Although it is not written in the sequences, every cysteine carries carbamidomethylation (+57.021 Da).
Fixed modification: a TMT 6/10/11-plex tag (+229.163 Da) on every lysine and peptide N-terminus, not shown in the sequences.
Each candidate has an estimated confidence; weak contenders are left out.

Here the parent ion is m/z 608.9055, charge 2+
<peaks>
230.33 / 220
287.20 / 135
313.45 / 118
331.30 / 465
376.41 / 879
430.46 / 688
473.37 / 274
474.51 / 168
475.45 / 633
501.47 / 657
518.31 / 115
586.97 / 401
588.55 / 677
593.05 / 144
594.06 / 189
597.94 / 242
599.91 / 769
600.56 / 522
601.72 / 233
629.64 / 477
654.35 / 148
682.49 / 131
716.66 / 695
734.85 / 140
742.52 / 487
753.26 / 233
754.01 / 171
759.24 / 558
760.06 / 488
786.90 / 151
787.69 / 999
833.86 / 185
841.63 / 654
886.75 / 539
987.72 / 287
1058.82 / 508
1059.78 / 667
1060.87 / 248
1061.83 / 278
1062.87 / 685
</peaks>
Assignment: TVAQLVK
Chance of being right: 0.99
Molecular formula: C50[13C]8H103N11[15N]2O14
Precursor mass error: +0.7 ppm
Explained intensity: 55%
Backbone bonds with an ion: 6 of 6
Protein's organism: Mus musculus
Specificity: one end was not made by the enzyme
Residues whose order the peaks leave open: none
Explained peaks: 376.41 (y1+ +K), 475.45 (y2+ +V), 588.55 (y3+ +L), 716.66 (y4+ +Q), 787.69 (y5+ +A), 886.75 (y6+ +V), 331.30 (b1+ +T), 430.46 (b2+ +V), 501.47 (b3+ +A), 629.64 (b4+ +Q), 742.52 (b5+ +L), 841.63 (b6+ +V), 473.37 (a3+), 599.91 (prec-H2O++)

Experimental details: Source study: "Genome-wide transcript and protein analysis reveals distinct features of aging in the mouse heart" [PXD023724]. The sample was obtained from Mus musculus. Sample conditions: strain: Diversity Outbred; material: heart; mixed in run: 10 mice of ages 6, 12 and 18 months, both sexes. The protein sample was treated with trypsin for digestion. MS instrument: Orbitrap Fusion | fragmentation: CID. Fragments were measured at unit resolution, so match them within 0.5 m/z.